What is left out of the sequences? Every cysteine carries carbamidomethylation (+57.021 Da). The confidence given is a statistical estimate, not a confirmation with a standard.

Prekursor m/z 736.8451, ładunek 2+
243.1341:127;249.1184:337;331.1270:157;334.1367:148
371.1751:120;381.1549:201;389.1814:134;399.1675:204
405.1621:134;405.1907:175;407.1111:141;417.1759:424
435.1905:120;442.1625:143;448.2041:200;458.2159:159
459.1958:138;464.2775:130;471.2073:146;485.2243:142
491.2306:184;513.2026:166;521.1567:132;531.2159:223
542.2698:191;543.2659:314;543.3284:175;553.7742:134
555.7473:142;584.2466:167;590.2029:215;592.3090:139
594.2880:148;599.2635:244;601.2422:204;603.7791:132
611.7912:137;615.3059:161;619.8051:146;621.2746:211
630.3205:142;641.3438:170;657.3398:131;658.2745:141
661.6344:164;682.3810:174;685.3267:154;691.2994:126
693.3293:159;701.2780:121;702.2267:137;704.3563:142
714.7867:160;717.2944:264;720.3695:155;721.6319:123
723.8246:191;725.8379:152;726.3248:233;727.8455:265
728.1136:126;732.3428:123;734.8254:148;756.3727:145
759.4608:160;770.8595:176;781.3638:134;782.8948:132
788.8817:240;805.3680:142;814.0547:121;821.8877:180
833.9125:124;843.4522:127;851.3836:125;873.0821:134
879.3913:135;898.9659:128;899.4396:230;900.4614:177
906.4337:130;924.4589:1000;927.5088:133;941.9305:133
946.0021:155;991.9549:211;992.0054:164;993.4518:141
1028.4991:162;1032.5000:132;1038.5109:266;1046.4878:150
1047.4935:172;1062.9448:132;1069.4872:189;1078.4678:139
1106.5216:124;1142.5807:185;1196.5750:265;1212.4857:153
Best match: EFGTNWPVYMTK
Match confidence: 98%
Other possibilities: none
PTMs: none
Chemical formula: C69H97N15O19S
Calculated mass: 1471.6806 Da
Precursor mass error: -3.4 ppm
Intensity explained: 23%
Bonds covered: 6 of 11
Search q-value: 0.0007
Protein match: Cytidine deaminase (CDA, P32320)
Measured neutral mass: 1471.676 Da
Labelled peaks: a2 (249.1184), b3 (334.1367), b4-H2O (417.1759), b4 (435.1905), internal PVYM (491.2306), b5-H2O (531.2159), y4 (542.2698), y5 (641.3438), b6-H2O (717.2944), y6-H2O (720.3695), precursor-H2O++ (727.8455), y7 (924.4589), y8 (1038.5109), y10 (1196.5750)

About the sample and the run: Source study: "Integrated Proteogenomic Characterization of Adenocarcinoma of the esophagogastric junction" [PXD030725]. This one is from Homo sapiens. Sample conditions: material: esophagogastric junction tissue. The digestion used trypsin. The experiment used autoflex as its mass spectrometer.